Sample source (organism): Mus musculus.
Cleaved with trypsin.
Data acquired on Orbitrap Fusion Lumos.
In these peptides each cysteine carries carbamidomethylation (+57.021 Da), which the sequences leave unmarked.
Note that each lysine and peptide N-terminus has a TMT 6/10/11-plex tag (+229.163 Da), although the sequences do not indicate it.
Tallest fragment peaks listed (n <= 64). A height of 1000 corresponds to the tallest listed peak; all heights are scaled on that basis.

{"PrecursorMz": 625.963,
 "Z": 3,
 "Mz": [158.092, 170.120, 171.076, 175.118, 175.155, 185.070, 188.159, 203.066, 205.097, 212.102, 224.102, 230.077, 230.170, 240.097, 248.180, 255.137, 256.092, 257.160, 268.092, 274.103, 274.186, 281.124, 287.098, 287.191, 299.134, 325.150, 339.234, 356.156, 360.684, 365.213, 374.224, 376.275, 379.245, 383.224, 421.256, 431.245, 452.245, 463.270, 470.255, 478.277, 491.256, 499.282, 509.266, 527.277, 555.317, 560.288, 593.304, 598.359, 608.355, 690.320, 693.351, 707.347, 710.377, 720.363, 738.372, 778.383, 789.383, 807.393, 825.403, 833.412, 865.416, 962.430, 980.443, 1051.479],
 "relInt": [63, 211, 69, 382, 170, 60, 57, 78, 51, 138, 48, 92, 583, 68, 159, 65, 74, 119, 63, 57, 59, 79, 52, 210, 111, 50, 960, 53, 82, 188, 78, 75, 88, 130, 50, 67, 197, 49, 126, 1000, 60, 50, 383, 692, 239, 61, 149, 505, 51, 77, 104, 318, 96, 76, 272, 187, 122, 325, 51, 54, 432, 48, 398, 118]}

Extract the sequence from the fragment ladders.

Precursor (3+) at m/z 625.963: neutral mass 1874.867 Da.

Here is the y series, read from the C-terminus and starting from water plus a proton (19.018):
y1 175.118: +156.100 = R
y2 274.186: +99.068 = V
y3 421.256: +147.070 = F
y4 478.277: +57.021 = G
y5 593.304: +115.027 = D
y6 707.347: +114.043 = N
y7 778.383: +71.036 = A
y8 865.416: +87.033 = S
y9 980.443: +115.027 = D
y10 1051.479: +71.036 = A
From: last y ion; to: whole peptide (MH+); difference: 824.40 = an open gap

In the b series, reading runs from the N-terminus and begins at a proton (1.007):
b1 383.224: +382.217 = H(+15.99) with the terminal +229.16
b2 470.255: +87.031 = S
b3 527.277: +57.022 = G
b5 738.372: +211.095 = tentatively N + P, order unknown
b6 825.403: +87.031 = S

From these steps alone: H[Oxidation]SG{211.095}SADSANDGFVR.

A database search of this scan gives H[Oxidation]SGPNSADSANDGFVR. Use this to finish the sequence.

211.095 = PN (calculated 211.096)
Calculated mass 1874.871 Da; observed 1874.867 Da.

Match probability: 90%
Peak labels: 158.09 y1-NH3, 175.12 y1, 203.07 internal DS, 205.10 internal GF, 212.10 internal PN, 230.08 internal ND, 230.17 tag ion, 255.14 b3-H2O²⁺, 256.09 internal SAD-H2O, 257.16 y2-NH3, 274.10 internal SAD, 274.19 y2, 281.12 internal PNS-H2O, 287.10 internal NDG, 299.13 internal PNS, 356.16 internal SGPN, 360.68 b5-H2O²⁺, 383.22 b1, 421.26 y3, 452.25 b2-H2O, 470.26 b2, 478.28 y4, 499.28 a3, 509.27 b3-H2O, 527.28 b3, 593.30 y5, 690.32 y6-NH3, 707.35 y6, 710.38 a5, 720.36 b5-H2O, 738.37 b5, 778.38 y7, 807.39 b6-H2O, 825.40 b6, 865.42 y8, 962.43 y9-H2O, 980.44 y9, 1051.48 y10